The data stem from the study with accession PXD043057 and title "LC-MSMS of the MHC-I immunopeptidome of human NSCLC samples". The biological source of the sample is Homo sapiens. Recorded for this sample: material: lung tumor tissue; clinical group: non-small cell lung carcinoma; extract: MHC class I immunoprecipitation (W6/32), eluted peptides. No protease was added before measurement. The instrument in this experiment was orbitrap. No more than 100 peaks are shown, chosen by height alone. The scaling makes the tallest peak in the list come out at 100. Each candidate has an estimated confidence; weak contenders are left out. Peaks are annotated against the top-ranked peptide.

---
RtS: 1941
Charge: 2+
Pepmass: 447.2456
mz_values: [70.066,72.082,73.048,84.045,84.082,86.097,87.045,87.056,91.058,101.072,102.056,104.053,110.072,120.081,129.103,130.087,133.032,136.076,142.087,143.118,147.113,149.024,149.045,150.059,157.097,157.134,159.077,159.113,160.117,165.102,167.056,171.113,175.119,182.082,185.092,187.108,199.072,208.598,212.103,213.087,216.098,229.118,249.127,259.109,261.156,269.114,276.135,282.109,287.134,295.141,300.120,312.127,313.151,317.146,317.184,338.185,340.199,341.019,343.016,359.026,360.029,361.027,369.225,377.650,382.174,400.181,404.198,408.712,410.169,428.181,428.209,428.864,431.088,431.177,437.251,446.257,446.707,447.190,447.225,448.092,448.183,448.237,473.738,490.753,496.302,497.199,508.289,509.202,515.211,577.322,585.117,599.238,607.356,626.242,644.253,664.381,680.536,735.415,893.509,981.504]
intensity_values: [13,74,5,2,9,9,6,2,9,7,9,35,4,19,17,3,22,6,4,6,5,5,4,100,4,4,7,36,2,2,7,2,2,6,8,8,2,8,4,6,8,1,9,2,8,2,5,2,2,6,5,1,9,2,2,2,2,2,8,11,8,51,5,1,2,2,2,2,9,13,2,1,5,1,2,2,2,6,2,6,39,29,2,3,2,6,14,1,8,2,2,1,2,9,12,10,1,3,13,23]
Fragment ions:
| m/z | ion |
|---|---|
| 175.119 | y1 |
| 338.185 | y2 |
| 437.251 | y3 |
| 508.289 | y4 |
| 607.356 | y5 |
| 664.381 | y6 |
| 735.415 | y7 |
| 159.077 | b2 |
| 287.134 | b4 |
| 212.103 | b3-H2O |
| 72.082 | V immonium |
| 136.076 | Y immonium |
Best candidate: ASAGVAVYR
Conf.: very high
Molecular formula: C39H64N12O12; Precursor mass error: -0.0 ppm; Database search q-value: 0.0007; Organism: Homo sapiens; Observed mass: 892.477 Da